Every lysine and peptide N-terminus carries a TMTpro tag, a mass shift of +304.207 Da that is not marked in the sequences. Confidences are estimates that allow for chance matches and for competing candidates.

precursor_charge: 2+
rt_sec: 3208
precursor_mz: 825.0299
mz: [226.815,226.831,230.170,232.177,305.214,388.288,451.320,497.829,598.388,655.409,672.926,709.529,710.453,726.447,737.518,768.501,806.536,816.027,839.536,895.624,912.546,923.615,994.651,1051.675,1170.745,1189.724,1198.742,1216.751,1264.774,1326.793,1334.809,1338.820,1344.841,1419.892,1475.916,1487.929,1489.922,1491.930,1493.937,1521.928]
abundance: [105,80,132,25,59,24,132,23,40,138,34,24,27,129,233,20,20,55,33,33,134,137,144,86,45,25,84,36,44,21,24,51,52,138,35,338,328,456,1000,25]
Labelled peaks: 305.214 (tag ion) | 451.320 (y1) | 497.829 (b4²⁺) | 598.388 (y2) | 655.409 (y3) | 726.447 (y4) | 737.518 (b1) | 806.536 (b2-H2O) | 816.027 (precursor-H2O²⁺) | 895.624 (a3) | 912.546 (y6) | 923.615 (b3) | 994.651 (b4) | 1051.675 (b5) | 1170.745 (a6) | 1198.742 (b6)
Sequence: KSVAGFK (98%)
Modifications: only the fixed ones; Formula: C58[13C]21H132N12[15N]6O18; Monoisotopic mass: 1648.0494 Da; Precursor mass error: -2.5 ppm; Matched intensity: 33%; Bond coverage: 5 of 6; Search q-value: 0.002

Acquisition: The protease here was trypsin. Run on Orbitrap Fusion Lumos.